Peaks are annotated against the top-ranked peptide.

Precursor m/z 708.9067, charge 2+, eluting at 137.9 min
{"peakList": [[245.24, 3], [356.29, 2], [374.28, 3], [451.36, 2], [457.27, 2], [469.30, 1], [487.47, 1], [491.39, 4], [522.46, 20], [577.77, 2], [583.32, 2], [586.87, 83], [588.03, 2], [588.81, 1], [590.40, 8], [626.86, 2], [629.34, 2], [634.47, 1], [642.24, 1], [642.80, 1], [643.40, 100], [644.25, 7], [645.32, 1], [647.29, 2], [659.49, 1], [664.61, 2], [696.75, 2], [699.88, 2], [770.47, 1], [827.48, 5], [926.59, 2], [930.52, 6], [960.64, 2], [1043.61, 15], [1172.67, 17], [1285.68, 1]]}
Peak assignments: 245.24 (y2), 374.28 (y3), 491.39 (b1), 590.40 (b2), 629.34 (b3-H2O), 647.29 (b3), 699.88 (parent-H2O(2+)), 827.48 (y8), 926.59 (y9), 930.52 (b6), 1043.61 (b7), 1172.67 (b8)
Candidate sequences:
1. [TMTpro]-WVGGPEIELI	high
Modifications: a TMTpro tag on the N-terminus; Formula: C61[13C]7H106N12[15N]2O18; Calculated mass: 1415.7985 Da; Mass error: +0.2 ppm; Intensity explained: 22%; Bonds covered: 6 of 9; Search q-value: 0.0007; Protein's organism: Mus musculus; Observed mass: 1415.799 Da

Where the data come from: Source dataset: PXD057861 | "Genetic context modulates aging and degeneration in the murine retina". The sample was taken from Mus musculus. Proteomics part of a multi-omics study of retinal aging across nine genetically diverse mouse strains (C57BL/6J, 129S1/SvImJ, NZO/HlLtJ, WSB/EiJ, CAST/EiJ, PWK/PhJ, NOD/ShiLtJ, A/J, BALB/cJ) at 4, 12 and 18+ months in both sexes. Retinal samples were randomized into TMTpro 16-plex multiplexes with a pooled carrier channel, so each run mixes strains and ages. Half retinas extracted in methanol:acetonitrile:water, protein pellets resolubilized, reduced, alkylated, trypsin digested, C18 cleaned, TMTpro 16-plex labelled with pooled carrier; nanoLC 180 min on Orbitrap Eclipse with FAIMS, SPS MS3 real-time search, positive mode. Protease used: trypsin. Setup: Orbitrap Eclipse, CID. Fragment masses are of low resolution, good to about 0.5 m/z.